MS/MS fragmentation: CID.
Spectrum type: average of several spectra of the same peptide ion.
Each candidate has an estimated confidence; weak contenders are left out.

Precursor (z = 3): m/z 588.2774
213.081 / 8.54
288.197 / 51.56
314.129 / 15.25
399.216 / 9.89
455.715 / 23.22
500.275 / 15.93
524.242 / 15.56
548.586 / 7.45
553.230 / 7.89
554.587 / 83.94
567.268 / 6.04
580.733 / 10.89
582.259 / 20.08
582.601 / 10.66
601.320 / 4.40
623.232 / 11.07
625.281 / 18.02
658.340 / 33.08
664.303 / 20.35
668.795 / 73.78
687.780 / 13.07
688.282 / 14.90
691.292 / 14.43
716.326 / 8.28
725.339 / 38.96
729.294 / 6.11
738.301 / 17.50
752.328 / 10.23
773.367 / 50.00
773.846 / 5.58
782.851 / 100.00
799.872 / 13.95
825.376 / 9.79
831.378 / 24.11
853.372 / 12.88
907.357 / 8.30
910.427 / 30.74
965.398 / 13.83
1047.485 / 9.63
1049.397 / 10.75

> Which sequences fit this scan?
TPDISAMHHDGTPDLR
P(correct): 99%

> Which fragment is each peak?
213.081	int. PD
288.197	y2
314.129	b3
455.715	y8 2+
500.275	y4
524.242	y9 2+
553.230	b10 2+
554.587	y15 3+
567.268	b6-H2O
582.259	precursor-H2O 3+
582.601	precursor-H2O 3+ isotope
601.320	y5
625.281	y11 2+
658.340	y6
668.795	y12 2+
725.339	y13 2+
729.294	b14-H2O 2+
738.301	b14 2+
773.367	y7
773.846	y14-H2O 2+
782.851	y14 2+
825.376	a8
831.378	y15 2+
853.372	b8
910.427	y8
1047.485	y9